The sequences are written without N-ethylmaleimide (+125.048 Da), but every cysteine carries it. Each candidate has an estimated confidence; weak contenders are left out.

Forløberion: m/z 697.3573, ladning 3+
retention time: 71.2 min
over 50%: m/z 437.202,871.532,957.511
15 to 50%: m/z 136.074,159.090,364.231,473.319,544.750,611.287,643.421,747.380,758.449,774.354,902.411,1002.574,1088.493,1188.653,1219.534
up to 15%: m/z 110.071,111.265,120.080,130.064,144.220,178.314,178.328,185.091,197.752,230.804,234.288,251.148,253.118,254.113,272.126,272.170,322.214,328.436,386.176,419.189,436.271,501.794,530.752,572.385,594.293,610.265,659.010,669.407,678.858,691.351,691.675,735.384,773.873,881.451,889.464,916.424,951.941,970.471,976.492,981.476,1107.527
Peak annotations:
| m/z | ion |
|---|---|
| 136.074 | imm. Y |
| 159.090 | imm. W |
| 322.214 | y6++ |
| 386.176 | b3+ |
| 436.271 | y8++ |
| 473.319 | y4+ |
| 501.794 | y9++ |
| 544.750 | b8++ |
| 572.385 | y5+ |
| 610.265 | b9++ |
| 611.287 | b5+ |
| 643.421 | y6+ |
| 659.010 | y16+++ |
| 691.351 | parent-H2O+++ |
| 691.675 | parent-NH3+++ |
| 758.449 | y7+ |
| 774.354 | b6+ |
| 871.532 | y8+ |
| 902.411 | b7+ |
| 1002.574 | y9+ |
| 1088.493 | b8+ |
| 1188.653 | y10+ |
| 1219.534 | b9+ |
Top candidate: DRNPQYQWMLDAVGLRK
Probability: 99%
Precursor mass error: -1.3 ppm; Intensity explained: 51%; Cleavages seen: 11 of 16; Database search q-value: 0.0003; Neutral mass: 2089.050 Da

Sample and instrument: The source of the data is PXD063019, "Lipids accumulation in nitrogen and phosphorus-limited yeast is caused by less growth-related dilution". The study's record names Yarrowia lipolytica and Rhodotorula toruloides. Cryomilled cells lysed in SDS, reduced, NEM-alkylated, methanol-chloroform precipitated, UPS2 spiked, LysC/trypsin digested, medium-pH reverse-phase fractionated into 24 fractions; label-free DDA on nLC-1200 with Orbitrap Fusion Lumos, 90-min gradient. Sample details: strain: IFO0880; material: cells; method: label-free data-dependent acquisition, Orbitrap Fusion Lumos. Digestion of the proteins employed trypsin. For these spectra the fragmentation method was HCD.